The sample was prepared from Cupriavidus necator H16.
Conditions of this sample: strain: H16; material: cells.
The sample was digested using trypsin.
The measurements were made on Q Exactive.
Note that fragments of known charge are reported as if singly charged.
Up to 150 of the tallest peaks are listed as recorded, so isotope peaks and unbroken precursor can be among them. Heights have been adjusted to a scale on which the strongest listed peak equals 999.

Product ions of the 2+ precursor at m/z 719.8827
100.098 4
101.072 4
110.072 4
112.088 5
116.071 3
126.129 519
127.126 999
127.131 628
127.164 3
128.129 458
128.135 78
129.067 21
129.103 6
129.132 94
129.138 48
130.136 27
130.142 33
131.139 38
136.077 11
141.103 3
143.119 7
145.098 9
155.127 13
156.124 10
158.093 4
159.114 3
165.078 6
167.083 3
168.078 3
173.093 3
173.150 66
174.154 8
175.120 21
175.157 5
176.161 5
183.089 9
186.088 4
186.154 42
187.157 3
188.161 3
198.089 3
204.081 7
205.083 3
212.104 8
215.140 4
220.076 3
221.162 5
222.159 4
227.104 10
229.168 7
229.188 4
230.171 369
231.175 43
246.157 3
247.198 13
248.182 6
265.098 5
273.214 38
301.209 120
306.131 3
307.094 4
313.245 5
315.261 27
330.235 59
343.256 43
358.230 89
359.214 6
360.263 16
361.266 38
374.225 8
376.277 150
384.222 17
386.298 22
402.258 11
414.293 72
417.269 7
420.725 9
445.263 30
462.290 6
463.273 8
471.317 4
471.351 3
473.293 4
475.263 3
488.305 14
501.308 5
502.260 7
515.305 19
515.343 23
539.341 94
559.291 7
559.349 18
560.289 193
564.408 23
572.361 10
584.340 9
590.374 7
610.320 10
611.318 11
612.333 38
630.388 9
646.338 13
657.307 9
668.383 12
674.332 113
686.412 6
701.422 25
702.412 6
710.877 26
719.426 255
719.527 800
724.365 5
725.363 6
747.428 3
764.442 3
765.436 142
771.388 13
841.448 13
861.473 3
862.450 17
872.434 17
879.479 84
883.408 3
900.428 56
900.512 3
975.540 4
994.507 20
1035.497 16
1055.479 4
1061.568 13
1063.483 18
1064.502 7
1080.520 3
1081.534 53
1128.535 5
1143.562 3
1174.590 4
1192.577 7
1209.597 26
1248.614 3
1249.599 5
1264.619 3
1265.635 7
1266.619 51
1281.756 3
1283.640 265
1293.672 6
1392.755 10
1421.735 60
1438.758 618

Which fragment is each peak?
reporter ion at 127.126, reporter ion at 127.131, p at 1438.758, reporter ion at 126.129, reporter ion at 128.129, cleaved tag at 230.171, b_3 at 560.289, y_1 at 376.277, y_4 at 765.436, b_4 at 674.332, y_2 at 539.341, reporter ion at 129.132, b_1 at 358.230, y_5 at 879.479, reporter ion at 128.135, a_1 at 330.235, b_6 at 900.428, y_7 at 1081.534, reporter ion at 129.138, cleaved tag 13C at 231.175, reporter ion at 131.139, reporter ion at 130.142, b_2 at 445.263, reporter ion at 130.136, p-H2O++ at 710.877, y_6 at 994.507, b_7 at 1063.483, y_5-NH3 at 862.450, a_6 at 872.434, a_7 at 1035.497, b_5 at 771.388, a_4 at 646.338, y_3 at 668.383, immonium Y at 136.077, b_4-NH3 at 657.307, a_2 at 417.269, y_7-NH3 at 1064.502, immonium Q at 101.072, y_4-H2O at 747.428, b_6-NH3 at 883.408, y_5-H2O at 861.473

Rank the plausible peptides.
1. [TMT6plex]-QSDNPEYK[TMT6plex] (confidence 99%)

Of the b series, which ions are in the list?
b1, b2, b3, b4, b5, b6 and b7.

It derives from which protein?
Lactoylglutathione lyase (gloA1, Q0KEA4), residues 31 to 38.

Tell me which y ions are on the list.
y1, y2, y3, y4, y5, y6 and y7.